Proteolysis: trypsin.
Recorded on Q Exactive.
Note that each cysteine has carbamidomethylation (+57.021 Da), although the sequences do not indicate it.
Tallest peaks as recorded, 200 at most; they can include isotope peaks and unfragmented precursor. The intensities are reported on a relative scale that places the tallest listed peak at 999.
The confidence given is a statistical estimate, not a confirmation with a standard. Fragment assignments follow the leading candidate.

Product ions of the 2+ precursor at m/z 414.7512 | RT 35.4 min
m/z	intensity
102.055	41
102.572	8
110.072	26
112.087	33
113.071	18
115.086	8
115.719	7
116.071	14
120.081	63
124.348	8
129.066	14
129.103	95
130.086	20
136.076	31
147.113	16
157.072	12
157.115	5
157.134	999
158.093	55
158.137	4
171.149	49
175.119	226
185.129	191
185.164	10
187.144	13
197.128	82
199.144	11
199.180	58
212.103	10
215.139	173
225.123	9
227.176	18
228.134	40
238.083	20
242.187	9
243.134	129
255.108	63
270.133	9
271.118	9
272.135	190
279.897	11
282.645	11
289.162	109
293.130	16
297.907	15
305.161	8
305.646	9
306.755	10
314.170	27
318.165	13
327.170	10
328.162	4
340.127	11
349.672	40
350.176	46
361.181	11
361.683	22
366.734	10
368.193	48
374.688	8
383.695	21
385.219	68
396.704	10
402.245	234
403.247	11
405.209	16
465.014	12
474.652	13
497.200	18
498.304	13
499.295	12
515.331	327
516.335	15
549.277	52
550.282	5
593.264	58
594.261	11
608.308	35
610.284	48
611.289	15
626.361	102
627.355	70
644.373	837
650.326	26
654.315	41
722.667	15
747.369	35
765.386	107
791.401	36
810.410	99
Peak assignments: [(102.06, "imm E"), (112.09, "imm R-NH3"), (157.13, "a2"), (158.09, "y1-NH3"), (158.14, "a2 13C"), (175.12, "y1"), (185.13, "b2"), (199.18, "internal-II-CO"), (215.14, "internal-IE-CO"), (225.12, "internal-IE-H2O"), (227.18, "internal-II"), (228.13, "internal-IN"), (243.13, "internal-IE"), (272.14, "y2-NH3"), (289.16, "y2"), (314.17, "b3"), (385.22, "y3-NH3"), (402.25, "y3"), (403.25, "y3 13C"), (498.30, "y4-NH3"), (515.33, "y4"), (516.34, "y4 13C"), (626.36, "y5-H2O"), (644.37, "y5")]
Call: AIEIINR
Confidence in the match: 98%
Not ruled out: -
Mass error: +1.6 ppm | Share of listed intensity explained: 70% | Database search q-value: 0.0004